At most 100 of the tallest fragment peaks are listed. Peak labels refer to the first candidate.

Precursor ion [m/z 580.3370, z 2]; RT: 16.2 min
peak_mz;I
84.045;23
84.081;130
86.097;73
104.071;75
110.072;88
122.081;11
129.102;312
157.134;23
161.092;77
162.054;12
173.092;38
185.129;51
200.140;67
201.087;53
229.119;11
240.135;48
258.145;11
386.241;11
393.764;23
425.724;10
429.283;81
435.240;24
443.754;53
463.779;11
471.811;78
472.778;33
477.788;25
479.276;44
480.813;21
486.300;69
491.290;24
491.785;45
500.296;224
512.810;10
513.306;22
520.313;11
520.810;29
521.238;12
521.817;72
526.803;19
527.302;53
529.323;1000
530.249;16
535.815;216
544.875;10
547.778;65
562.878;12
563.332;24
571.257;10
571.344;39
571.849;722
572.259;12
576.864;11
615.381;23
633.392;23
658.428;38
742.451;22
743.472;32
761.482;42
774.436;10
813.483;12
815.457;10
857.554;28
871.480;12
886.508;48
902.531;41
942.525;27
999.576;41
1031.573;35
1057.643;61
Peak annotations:
  161.092 y2 +AA
  774.436 y8
  902.531 y9 +K
  1031.573 y10 +E
  258.145 b2 +KE
  386.241 b3 +K
  815.457 b7
  886.508 b8 +A
  443.754 b8++
  999.576 b9 +L
  500.296 b9++
  535.815 b10++ +A
  240.135 b2-H2O
  435.240 b8-NH3++
  491.290 b9-H2O++
  491.785 b9-NH3++
  527.302 b10-NH3++
  84.045 imm E-H2O
  84.081 imm K-NH3
  86.097 imm L/I
Proposed peptide: KEKAKETALAA, 99%
PTMs: none
Formula: C50H90N14O17
Calculated mass: 1158.6608 Da
Precursor error: -1.2 ppm
Intensity explained: 25%
Bond coverage: 7 of 10
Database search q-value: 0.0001
Residues the ladder does not order: A4-T7

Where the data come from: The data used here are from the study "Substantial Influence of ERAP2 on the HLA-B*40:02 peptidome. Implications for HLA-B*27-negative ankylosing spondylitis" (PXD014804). The sample is from Homo sapiens. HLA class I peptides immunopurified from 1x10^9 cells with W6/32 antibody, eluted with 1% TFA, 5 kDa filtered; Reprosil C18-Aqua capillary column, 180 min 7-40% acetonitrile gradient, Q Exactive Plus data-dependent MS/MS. Experimental condition: strain: HMy2.C1R transfected with HLA-B*40:02; material: B lymphoblastoid cells; extract: HLA class I-bound peptides (W6/32 immunoaffinity, acid elution). Data were acquired on peptides that had not been treated with a protease. Note that fragmentation was by HCD.